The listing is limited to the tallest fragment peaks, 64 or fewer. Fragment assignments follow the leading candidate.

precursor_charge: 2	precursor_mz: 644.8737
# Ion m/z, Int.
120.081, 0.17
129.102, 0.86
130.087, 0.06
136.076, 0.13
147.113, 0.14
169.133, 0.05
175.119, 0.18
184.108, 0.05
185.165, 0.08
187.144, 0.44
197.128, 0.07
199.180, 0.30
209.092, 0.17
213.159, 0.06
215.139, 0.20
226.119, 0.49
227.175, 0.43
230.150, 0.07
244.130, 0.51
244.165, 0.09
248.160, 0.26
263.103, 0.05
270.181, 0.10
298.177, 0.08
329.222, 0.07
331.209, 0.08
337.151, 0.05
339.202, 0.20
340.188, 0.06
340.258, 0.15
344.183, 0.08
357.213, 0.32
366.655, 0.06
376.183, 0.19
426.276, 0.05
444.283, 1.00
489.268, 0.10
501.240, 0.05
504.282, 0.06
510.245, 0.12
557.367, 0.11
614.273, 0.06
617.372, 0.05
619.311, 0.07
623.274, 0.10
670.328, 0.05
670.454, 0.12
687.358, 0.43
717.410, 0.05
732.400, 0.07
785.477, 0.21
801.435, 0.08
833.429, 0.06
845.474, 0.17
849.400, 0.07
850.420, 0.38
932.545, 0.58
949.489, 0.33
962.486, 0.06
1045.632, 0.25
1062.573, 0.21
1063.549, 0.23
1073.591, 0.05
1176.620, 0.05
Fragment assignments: 120.08 Imm-F; 129.10 y1-H2O; 130.09 y1-NH3; 147.11 y1; 169.13 int PV-CO; 197.13 int PV; 199.18 int LL-CO; 226.12 b2-H2O; 227.18 int LL; 230.15 y2-H2O; 244.13 b2; 248.16 y2; 263.10 int FD; 270.18 y5-H2O++; 298.18 int PVT; 329.22 a3; 339.20 b3-H2O; 340.19 b3-NH3; 357.21 b3; 426.28 y4-H2O; 444.28 y4; 489.27 int IFDL; 504.28 b4; 557.37 y5; 619.31 b5; 670.45 y6; 732.40 b6; 785.48 y7; 845.47 b7; 932.55 y8; 1045.63 y9
Match: DKIFDLLPVTK, probable
Modifications: none; Monoisotopic mass: 1287.7438 Da; Matched intensity: 61%; Backbone bonds with an ion: 8 of 10; Protein match: Alpha-2-macroglobulin (LOC127362165, A0A8P4G730); Protein's organism: Dicentrarchus labrax

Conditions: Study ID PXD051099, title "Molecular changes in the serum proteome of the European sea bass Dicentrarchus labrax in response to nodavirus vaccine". Material from Dicentrarchus labrax was analysed. Conditions of this sample: material: blood serum. Proteins were digested with trypsin. MS/MS acquired on Orbitrap Exploris 480.